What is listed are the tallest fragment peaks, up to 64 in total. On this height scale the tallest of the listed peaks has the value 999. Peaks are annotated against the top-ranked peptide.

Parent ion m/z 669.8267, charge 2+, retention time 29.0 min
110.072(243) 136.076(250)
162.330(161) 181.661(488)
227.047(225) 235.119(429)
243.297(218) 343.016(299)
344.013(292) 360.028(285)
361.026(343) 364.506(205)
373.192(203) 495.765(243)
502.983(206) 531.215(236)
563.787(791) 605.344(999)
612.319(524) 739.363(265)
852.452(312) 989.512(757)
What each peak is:
* 739.363 = y6
* 852.452 = y7
* 989.512 = y8
* 563.787 = y9++
* 612.319 = y10++
* 110.072 = H immonium
* 136.076 = Y immonium
ID: DPHHITEAQYK 99%
Chemical formula: C59H87N17O19 | Calculated mass: 1337.6364 Da | Mass error: +1.8 ppm | Explained intensity: 39% | Cleavages seen: 5 of 10 | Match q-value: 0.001 | Protein: Imidazoleglycerol-phosphate dehydratase (hisB, P9WML9) | Observed mass: 1337.639 Da | Stretches of unproven order: T6-K11

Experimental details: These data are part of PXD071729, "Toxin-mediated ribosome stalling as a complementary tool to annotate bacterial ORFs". Organism of origin: Mycobacterium tuberculosis H37Rv. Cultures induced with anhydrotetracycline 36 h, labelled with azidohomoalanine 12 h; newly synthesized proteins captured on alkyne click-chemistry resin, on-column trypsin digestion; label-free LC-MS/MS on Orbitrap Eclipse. Digestion of the proteins employed trypsin. Instrument used: Orbitrap Eclipse.